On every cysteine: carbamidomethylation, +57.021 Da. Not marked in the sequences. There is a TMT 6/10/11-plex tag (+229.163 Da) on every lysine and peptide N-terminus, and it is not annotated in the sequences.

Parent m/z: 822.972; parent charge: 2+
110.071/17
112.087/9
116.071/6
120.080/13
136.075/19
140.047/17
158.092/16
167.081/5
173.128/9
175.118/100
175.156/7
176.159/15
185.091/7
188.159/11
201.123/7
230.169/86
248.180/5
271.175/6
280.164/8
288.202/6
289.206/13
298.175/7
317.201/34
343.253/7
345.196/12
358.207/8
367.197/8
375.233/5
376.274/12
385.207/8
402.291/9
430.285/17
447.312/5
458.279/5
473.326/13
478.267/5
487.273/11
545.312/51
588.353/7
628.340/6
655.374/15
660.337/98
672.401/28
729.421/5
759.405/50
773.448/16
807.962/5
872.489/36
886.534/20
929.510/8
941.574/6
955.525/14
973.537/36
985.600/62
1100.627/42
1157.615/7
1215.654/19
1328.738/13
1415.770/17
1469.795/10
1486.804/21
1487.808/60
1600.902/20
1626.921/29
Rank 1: SLDDVITPSLSLR
How sure: 99%
PTMs: only the fixed ones
Elemental formula: C69[13C]4H126N17[15N]O24
Calculated monoisotopic mass: 1643.9297 Da
Peak labels: 112.087 [imm R-NH3] | 158.092 [y1-NH3] | 167.081 [internal-PS-H2O] | 173.128 [internal-SL-CO] | 175.118 [y1] | 185.091 [internal-PS] | 201.123 [internal-SL] | 230.169 [tag ion] | 271.175 [y2-NH3] | 280.164 [internal-PSL-H2O] | 288.202 [y2] | 289.206 [a1] | 298.175 [internal-PSL] | 317.201 [b1] | 358.207 [y3-NH3] | 375.233 [y3] | 385.207 [internal-PSLS] | 402.291 [a2] | 430.285 [b2] | 545.312 [b3] | 655.374 [y6-NH3] | 660.337 [b4] | 672.401 [y6] | 759.405 [b5] | 773.448 [y7] | 872.489 [b6] | 886.534 [y8] | 955.525 [b7-H2O] | 973.537 [b7] | 985.600 [y9] | 1100.627 [y10] | 1157.615 [b9] | 1215.654 [y11] | 1328.738 [y12]

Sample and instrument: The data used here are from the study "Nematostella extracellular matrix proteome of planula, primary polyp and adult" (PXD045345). Sample organism: Nematostella vectensis. Recorded for this sample: material: decellularized mesoglea (extracellular matrix). The digestion used trypsin. Source instrument: Q Exactive.